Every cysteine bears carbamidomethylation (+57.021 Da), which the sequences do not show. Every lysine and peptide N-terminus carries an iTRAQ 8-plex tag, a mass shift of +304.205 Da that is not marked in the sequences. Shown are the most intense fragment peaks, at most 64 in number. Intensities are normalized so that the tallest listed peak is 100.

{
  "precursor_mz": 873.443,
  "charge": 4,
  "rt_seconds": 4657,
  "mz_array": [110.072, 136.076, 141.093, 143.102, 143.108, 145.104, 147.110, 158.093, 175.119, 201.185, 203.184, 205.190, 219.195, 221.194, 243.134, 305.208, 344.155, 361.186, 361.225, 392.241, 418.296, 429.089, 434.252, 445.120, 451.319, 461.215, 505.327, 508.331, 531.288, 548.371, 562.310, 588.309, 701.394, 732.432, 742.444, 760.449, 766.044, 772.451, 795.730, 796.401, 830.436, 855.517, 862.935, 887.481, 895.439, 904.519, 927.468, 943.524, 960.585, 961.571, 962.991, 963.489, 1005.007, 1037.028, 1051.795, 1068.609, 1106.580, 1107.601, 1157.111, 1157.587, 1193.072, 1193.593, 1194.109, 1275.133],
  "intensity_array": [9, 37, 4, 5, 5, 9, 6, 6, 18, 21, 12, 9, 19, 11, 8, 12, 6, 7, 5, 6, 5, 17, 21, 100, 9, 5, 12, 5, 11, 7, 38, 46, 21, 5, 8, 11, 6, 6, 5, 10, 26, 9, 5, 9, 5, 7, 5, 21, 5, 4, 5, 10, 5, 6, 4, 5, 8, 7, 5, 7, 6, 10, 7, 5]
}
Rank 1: EQPLDEEM[+15.9949]KEAFQNAYLELGGLGER (almost certain, 99%)
Chemical formula: C138[13C]14H240N38[15N]2O51S
Explained intensity: 49%
Cleavages seen: 16 of 24
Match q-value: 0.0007
Protein: Sodium/potassium-transporting ATPase subunit alpha-3 (Atp1a3, P06687)
Residues: 517-541
Order not shown by the fragments: P3-L4, E6-K9, F12-N14, G21-L22, G23-E24
Marked peaks: 136.076: imm(Y), 158.093: y1-NH3+, 175.119: y1+, 243.134: int LE, 305.208: cleaved tag, 344.155: y3-NH3+, 361.186: y3+, 434.252: b1+, 461.215: int AFQN, 531.288: y5+, 562.310: b2+, 588.309: y6+, 701.394: y7+, 772.451: b4+, 830.436: y8+, 862.935: b9++, 887.481: b5+, 927.468: b10++, 943.524: y9+, 962.991: b11++, 963.489: b11++ 13C, 1106.580: y10+, 1107.601: y10+ 13C, 1157.587: b14++, 1193.072: b15++, 1193.593: b15++ 13C, 1194.109: b15++ 13C2

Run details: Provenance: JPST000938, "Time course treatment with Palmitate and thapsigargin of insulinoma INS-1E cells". Sample organism: Rattus rattus. The sample: material: INS-1E insulinoma cells; strain: INS-1E. The digesting enzyme was trypsin. The fragmentation method was HCD, and the measurements were made on LTQ Orbitrap Velos.